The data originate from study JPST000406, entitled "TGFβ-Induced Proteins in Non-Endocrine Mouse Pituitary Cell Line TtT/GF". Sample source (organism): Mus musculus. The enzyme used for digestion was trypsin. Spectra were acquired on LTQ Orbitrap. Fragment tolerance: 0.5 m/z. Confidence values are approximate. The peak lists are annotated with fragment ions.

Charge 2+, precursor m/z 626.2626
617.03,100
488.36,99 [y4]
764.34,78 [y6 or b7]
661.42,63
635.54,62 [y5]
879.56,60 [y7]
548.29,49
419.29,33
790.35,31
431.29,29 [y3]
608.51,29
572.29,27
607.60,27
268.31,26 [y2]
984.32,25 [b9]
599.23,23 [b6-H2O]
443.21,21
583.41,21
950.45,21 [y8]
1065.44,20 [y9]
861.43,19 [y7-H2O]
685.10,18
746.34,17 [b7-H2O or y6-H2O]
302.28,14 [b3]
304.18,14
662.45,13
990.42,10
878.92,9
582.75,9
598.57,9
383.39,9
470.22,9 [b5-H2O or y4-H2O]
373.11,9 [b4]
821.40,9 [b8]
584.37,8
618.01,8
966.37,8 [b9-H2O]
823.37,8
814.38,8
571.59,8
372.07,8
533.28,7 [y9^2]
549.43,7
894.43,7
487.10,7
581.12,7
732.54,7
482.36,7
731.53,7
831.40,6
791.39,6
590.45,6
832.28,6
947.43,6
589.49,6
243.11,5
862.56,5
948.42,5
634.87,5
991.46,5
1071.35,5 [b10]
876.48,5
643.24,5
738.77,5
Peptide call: ADDADEFGYSR(+6.02)
Probability correct: 0.99
Mods: a heavy SILAC label on R11
Molecular formula: C46[13C]6H72N14O22
Precursor mass error: -3.2 ppm
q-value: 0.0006
Protein: Staphylococcal nuclease domain-containing protein 1 (Snd1, Q78PY7)
Measured neutral mass: 1250.511 Da